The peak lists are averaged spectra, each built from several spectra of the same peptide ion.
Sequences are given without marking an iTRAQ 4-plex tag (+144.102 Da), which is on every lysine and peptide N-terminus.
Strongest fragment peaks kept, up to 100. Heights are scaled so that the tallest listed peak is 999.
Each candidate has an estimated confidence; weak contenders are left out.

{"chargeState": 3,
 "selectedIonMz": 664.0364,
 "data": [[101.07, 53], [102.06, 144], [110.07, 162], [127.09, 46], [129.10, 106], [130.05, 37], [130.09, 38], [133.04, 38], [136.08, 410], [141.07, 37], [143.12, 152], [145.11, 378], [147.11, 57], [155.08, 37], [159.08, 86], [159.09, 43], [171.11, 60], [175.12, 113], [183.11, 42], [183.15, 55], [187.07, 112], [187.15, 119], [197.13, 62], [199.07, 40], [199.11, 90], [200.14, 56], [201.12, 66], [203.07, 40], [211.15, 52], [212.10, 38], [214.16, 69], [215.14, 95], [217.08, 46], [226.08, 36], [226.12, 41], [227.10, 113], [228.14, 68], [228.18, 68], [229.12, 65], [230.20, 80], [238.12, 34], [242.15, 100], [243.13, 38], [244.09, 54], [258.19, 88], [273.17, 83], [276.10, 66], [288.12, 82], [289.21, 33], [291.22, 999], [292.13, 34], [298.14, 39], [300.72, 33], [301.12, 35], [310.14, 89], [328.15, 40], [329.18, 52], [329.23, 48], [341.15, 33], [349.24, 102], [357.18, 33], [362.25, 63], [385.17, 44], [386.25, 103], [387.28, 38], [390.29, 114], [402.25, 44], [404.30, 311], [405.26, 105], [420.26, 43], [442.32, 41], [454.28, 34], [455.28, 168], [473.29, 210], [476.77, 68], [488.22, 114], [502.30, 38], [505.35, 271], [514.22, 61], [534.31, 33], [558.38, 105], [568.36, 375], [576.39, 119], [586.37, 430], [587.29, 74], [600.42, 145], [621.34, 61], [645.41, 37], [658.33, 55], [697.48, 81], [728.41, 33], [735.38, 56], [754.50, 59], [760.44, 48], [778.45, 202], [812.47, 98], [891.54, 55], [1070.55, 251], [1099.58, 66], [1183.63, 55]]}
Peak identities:
mz,ion
291.22,y1
404.30,y2
505.35,y3
576.39,y4
778.45,y6
891.54,y7
273.17,b1
386.25,b2
473.29,b3
586.37,b4
812.47,b6
1099.58,b9
387.28,y2-NH3
558.38,y4-H2O
645.41,y5-H2O
760.44,y6-H2O
455.28,b3-H2O
568.36,b4-H2O
288.12,int(ETG)
310.14,int(PET-H2O)
328.15,int(PET)
385.17,int(PETG)
514.22,int(PETGE)
101.07,immonium Q
102.06,immonium E
145.11,cleaved tag
Peptide call: QLSLPETGELDSATLK (confident, 99%)
Mods: only the fixed ones
Chemical formula: C81[13C]6H148N20[15N]2O30
Share of listed intensity explained: 47%
Stretches of unproven order: P5-E6, T7-E9, D11-S12

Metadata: The analysed material came from Plasmodium falciparum. The experiment used HCD for fragmentation.